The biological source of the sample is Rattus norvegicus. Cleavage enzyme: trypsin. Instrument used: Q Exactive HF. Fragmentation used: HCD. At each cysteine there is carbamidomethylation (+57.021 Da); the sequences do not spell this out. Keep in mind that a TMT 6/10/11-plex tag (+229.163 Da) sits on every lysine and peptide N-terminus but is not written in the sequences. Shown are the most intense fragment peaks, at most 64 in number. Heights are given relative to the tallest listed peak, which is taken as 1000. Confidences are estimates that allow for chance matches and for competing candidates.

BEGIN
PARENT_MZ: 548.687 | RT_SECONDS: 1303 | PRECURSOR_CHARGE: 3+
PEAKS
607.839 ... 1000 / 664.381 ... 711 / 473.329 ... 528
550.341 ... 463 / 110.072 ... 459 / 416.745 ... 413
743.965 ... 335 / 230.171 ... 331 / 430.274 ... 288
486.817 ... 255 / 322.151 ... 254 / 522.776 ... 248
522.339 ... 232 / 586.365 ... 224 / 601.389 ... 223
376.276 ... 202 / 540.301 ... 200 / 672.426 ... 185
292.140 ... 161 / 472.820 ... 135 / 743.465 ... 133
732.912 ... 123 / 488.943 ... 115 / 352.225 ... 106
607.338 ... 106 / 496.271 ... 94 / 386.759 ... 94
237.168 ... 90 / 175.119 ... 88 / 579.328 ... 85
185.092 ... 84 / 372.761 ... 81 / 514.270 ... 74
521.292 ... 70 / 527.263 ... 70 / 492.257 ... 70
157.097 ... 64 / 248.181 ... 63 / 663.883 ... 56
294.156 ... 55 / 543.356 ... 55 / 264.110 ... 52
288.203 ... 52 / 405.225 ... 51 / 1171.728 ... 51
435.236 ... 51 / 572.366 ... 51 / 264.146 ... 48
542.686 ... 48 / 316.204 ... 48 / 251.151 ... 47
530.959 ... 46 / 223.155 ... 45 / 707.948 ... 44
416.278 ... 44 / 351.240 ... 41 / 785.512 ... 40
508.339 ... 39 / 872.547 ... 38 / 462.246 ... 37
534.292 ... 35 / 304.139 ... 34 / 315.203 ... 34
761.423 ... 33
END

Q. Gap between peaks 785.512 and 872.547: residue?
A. The difference is 87.035, which corresponds to serine (S), residue mass 87.032.

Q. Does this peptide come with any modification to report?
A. Negative.

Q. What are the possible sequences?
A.
#1 KNASLAGAPK | 99%

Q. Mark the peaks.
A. [(473.33, "y2+"), (230.17, "cleaved tag"), (430.27, "b4++"), (486.82, "b5++"), (522.34, "b6++"), (586.37, "b8++"), (601.39, "y4+"), (376.28, "y1+"), (672.43, "y5+"), (386.76, "b3++"), (237.17, "y2++"), (1171.73, "b8+"), (542.69, "p-H2O+++"), (351.24, "b2++"), (785.51, "y6+"), (872.55, "y7+")]

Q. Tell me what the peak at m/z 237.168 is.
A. The signal at m/z 237.168 is annotated y2++: the last 2 residues (PK), charge 2+.

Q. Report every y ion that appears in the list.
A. y1, y2, y4, y5, y6 and y7.